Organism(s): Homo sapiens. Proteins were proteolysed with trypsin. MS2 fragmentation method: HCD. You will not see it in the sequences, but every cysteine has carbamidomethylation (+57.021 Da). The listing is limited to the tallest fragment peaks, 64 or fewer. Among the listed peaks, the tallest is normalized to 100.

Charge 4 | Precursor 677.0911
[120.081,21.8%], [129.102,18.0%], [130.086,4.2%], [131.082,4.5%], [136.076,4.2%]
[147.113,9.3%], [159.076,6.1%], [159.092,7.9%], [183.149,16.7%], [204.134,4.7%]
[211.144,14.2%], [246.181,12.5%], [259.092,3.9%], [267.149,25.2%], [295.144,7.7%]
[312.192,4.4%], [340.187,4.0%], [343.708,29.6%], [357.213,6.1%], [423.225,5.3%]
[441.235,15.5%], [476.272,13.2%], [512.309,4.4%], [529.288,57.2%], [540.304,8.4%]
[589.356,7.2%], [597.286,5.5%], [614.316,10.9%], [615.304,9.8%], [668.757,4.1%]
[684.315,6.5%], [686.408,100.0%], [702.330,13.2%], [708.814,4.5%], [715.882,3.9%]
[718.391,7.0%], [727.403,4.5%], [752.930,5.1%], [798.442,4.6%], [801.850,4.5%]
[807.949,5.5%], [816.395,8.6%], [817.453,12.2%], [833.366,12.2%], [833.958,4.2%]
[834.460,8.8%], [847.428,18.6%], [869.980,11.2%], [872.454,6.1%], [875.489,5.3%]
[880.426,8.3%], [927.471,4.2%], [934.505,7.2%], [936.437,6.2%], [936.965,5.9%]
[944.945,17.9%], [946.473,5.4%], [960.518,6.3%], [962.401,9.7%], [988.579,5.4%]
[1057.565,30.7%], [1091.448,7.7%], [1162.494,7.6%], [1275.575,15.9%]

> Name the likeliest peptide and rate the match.
KDLEESMEEALKLDQEMPLTEVK [strong]

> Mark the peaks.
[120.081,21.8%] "?", [129.102,18.0%] "y1-18", [130.086,4.2%] "y1-17", [131.082,4.5%] "?", [136.076,4.2%] "?"
[147.113,9.3%] "y1", [159.076,6.1%] "?", [159.092,7.9%] "?", [183.149,16.7%] "int PL-28", [204.134,4.7%] "?"
[211.144,14.2%] "int PL", [246.181,12.5%] "y2", [259.092,3.9%] "int EE", [267.149,25.2%] "?", [295.144,7.7%] "?"
[312.192,4.4%] "int PLT", [340.187,4.0%] "b3-17", [343.708,29.6%] "y6^2", [357.213,6.1%] "b3", [423.225,5.3%] "?"
[441.235,15.5%] "int PLTE", [476.272,13.2%] "y4", [512.309,4.4%] "?", [529.288,57.2%] "?", [540.304,8.4%] "int PLTEV"
[589.356,7.2%] "y5", [597.286,5.5%] "b5-18", [614.316,10.9%] "?", [615.304,9.8%] "b5", [668.757,4.1%] "?"
[684.315,6.5%] "b6-18", [686.408,100.0%] "y6", [702.330,13.2%] "b6", [708.814,4.5%] "?", [715.882,3.9%] "y12^2"
[718.391,7.0%] "?", [727.403,4.5%] "?", [752.930,5.1%] "?", [798.442,4.6%] "?", [801.850,4.5%] "?"
[807.949,5.5%] "y14^2", [816.395,8.6%] "b14^2", [817.453,12.2%] "y7", [833.366,12.2%] "b7", [833.958,4.2%] "?"
[834.460,8.8%] "?", [847.428,18.6%] "?", [869.980,11.2%] "?", [872.454,6.1%] "?", [875.489,5.3%] "?"
[880.426,8.3%] "b15^2", [927.471,4.2%] "?", [934.505,7.2%] "?", [936.437,6.2%] "b16-17^2", [936.965,5.9%] "?"
[944.945,17.9%] "b16^2", [946.473,5.4%] "?", [960.518,6.3%] "?", [962.401,9.7%] "?", [988.579,5.4%] "?"
[1057.565,30.7%] "?", [1091.448,7.7%] "b9", [1162.494,7.6%] "b10", [1275.575,15.9%] "b11"

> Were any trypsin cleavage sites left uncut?
Yes, 2: after K1 and K12.

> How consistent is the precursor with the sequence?
Calc. m/z 677.0870, error +6.1 ppm.